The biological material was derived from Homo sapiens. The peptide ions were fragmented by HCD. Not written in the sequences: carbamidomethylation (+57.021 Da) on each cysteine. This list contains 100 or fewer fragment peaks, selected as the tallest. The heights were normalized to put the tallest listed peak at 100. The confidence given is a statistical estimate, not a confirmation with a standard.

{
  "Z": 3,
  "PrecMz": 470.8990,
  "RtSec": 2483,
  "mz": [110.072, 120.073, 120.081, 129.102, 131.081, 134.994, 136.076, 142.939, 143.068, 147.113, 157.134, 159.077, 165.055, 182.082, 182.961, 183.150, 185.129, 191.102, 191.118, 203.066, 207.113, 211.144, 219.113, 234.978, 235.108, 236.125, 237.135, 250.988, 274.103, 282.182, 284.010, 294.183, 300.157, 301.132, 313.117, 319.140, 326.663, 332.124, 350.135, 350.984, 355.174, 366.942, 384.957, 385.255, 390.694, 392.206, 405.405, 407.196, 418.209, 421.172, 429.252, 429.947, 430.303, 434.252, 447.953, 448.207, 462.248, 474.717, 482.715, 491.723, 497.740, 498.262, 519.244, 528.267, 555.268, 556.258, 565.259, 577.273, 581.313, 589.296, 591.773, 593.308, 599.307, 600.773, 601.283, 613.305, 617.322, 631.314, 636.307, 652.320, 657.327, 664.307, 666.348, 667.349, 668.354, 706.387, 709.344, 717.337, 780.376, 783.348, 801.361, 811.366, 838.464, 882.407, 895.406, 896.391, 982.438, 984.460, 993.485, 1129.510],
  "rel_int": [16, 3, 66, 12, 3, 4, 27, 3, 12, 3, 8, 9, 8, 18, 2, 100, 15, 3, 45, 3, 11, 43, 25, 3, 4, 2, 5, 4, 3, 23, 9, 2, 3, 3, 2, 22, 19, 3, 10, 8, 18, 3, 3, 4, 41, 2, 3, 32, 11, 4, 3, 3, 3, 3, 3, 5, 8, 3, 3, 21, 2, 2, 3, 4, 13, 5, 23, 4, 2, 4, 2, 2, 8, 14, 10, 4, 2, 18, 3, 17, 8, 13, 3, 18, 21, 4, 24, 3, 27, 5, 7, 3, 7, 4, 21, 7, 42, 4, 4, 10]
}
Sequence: PLAFSDAGPHVHY
Match confidence: 0.99
Competing matches: nothing close
Mods: none | Calculated mass: 1409.6728 Da | Error: +1.7 ppm | Protein: Fibroblast growth factor 19 (FGF19, O95750) | Location: 24-36 | Measured neutral mass: 1409.675 Da | Residues whose order the peaks leave open: P1-L2
Interpreted peaks: imm(H) at 110.07 | imm(F) at 120.08 | imm(Y) at 136.08 | int(LA-CO) at 157.13 | y1 at 182.08 | a2 at 183.15 | int(LA) at 185.13 | int(AF-CO) at 191.12 | int(SD) at 203.07 | int(FS-CO) at 207.11 | b2 at 211.14 | int(AF) at 219.11 | int(FS) at 235.11 | int(HV) at 237.14 | int(SDA) at 274.10 | b3 at 282.18 | y2-H2O at 301.13 | y2 at 319.14 | y5²⁺ at 326.66 | int(FSD-H2O) at 332.12 | int(FSD) at 350.14 | y6²⁺ at 355.17 | y7²⁺ at 390.69 | y3 at 418.21 | int(AFSD) at 421.17 | b4 at 429.25 | y8²⁺ at 448.21 | y9-H2O²⁺ at 482.72 | y9²⁺ at 491.72 | y4 at 555.27 | y10-H2O²⁺ at 556.26 | y10²⁺ at 565.26 | y11-H2O²⁺ at 591.77 | y11²⁺ at 600.77 | b6-H2O at 613.31 | b6 at 631.31 | y5 at 652.32 | y6 at 709.34 | y7 at 780.38 | y8 at 895.41 | y9 at 982.44 | b10 at 993.49 | y10 at 1129.51